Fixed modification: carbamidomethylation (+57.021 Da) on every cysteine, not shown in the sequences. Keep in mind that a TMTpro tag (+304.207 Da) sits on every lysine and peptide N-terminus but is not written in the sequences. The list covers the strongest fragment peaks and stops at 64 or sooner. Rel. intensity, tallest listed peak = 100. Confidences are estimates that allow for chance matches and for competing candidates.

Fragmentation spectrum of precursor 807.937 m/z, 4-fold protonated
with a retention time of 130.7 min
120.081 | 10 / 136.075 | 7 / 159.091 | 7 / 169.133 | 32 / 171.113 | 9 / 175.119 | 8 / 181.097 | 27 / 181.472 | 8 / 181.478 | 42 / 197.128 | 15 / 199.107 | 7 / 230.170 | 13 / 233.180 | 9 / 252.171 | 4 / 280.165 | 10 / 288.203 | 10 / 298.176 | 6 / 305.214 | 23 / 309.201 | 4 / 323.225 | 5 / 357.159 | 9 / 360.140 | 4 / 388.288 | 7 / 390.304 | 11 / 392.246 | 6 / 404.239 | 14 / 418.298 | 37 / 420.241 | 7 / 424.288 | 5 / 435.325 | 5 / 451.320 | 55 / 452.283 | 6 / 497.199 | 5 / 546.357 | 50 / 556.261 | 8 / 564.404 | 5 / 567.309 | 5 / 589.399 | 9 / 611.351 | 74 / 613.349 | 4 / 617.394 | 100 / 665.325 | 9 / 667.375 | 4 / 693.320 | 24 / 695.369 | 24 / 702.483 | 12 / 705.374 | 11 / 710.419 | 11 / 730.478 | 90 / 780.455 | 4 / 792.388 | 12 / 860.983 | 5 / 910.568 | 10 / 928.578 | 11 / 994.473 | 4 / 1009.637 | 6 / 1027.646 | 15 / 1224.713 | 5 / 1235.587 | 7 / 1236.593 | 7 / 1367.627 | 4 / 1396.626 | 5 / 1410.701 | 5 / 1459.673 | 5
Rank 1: IQALPTVPVTEEHVGSGLECPVCK, probability 0.90
Theoretical neutral mass: 3227.7180 Da
Share of listed intensity explained: 72%
Cleavages seen: 11 of 23
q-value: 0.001
Residues the ladder does not order: P5-T6, P8-V14, G15-C20
Peak assignments:
617.39: b3
730.48: b4
611.35: y2
451.32: y1
546.36: b2
418.30: b1
169.13: internal-VP-CO
181.10: internal-PT-H2O
693.32: internal-PVTEEH
305.21: tag ion
197.13: internal-VP
1027.65: b7
404.24: y4++
702.48: a4
710.42: y3
928.58: b6
390.30: a1
280.17: internal-PTV-H2O
910.57: b6-H2O
589.40: a3
357.16: internal-CPV
171.11: internal-GL
556.26: internal-PVTEE
199.11: internal-PT
298.18: internal-PTV
1009.64: b7-H2O
497.20: internal-TEEH
1410.70: y10
360.14: internal-TEE
994.47: y15-H2O++

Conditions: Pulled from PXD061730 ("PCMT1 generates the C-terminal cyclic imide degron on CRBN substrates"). Species listed for the study: Homo sapiens and Mus musculus. Recorded for this sample: run type: fraction series; material: hippocampus; tmt channels: wild type and Crbn knockout mice (4 each); fraction: 10. The digestion used trypsin. The fragmentation method was HCD, and the measurements were made on Orbitrap Eclipse.